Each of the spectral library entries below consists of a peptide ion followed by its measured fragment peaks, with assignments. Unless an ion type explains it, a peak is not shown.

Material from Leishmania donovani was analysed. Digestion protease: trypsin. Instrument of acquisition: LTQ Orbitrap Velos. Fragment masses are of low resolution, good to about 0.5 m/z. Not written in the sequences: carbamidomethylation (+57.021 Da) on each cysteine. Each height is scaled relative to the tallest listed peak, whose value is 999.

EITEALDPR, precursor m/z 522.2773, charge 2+
```text
- 175.07:157 "y1"
- 215.13:101 "a2"
- 272.09:999 "y2"
- 316.21:66 "a3"
- 326.22:147 "b3-H2O"
- 387.18:402 "y3"
- 392.30:66 "y7-H2O²⁺"
- 455.30:148 "b4-H2O"
- 526.34:210 "b5-H2O"
- 571.38:195 "y5"
- 639.40:327 "b6-H2O"
- 657.43:124 "b6"
- 700.36:76 "y6"
- 754.39:102 "b7-H2O"
- 772.40:301 "b7"
- 801.42:242 "y7"
```
Probability: 99%

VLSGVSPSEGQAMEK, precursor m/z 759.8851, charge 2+
```text
- 300.15:54 "b3"
- 428.30:184 "a5"
- 456.29:182 "b5"
- 478.27:64 "y4"
- 653.63:83 "y13²⁺"
- 663.29:53 "y6"
- 856.40:63 "b9"
- 879.38:52 "y8"
- 976.41:824 "y9"
- 1063.50:999 "y10"
- 1219.39:121 "y12"
- 1225.59:86 "b13-H2O"
- 1306.68:76 "y13"
```
Probability: 99%

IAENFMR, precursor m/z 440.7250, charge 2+
```text
- 157.06:371 "a2 or y1-H2O"
- 175.06:201 "y1"
- 185.05:541 "b2"
- 306.23:91 "y2"
- 314.17:122 "b3"
- 410.11:150 "b4-H2O"
- 453.27:88 "y3"
- 567.25:388 "y4"
- 575.29:76 "b5"
- 696.33:999 "y5"
- 697.33:138 "y5 iso1"
- 750.40:63 "y6-NH3"
- 767.39:502 "y6"
```
Probability: 99%

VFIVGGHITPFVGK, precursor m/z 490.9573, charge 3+
```text
- 219.07:824 "a2"
- 247.07:999 "b2"
- 360.16:220 "b3"
- 459.27:139 "b4"
- 516.41:34 "b5"
- 547.46:128 "y5"
- 556.55:205 "y11²⁺"
- 613.00:807 "y12²⁺"
- 630.50:35 "y6-H2O"
- 648.47:95 "y6"
- 686.67:124 "y13²⁺"
- 710.40:35 "b7"
- 761.54:89 "y7"
- 1021.56:29 "b10"
```
Probability: 99%

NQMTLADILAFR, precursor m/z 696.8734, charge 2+
```text
- 226.09:183 "b2-NH3"
- 243.07:375 "b2"
- 322.16:219 "y2"
- 374.14:304 "b3"
- 393.20:879 "y3"
- 457.20:249 "b4-H2O"
- 475.26:128 "b4"
- 506.33:339 "y4"
- 570.23:237 "b5-H2O"
- 619.35:386 "y5"
- 641.21:86 "b6-H2O"
- 642.22:136 "b6-NH3"
- 659.36:145 "b6"
- 734.46:324 "y6"
- 774.43:143 "b7"
- 805.47:899 "y7"
- 869.32:133 "b8-H2O"
- 887.41:143 "b8"
- 918.53:449 "y8"
- 1000.41:541 "b9"
- 1019.61:999 "y9"
- 1071.43:110 "b10"
- 1150.56:842 "y10"
- 1218.56:81 "b11"
```
Probability: 99%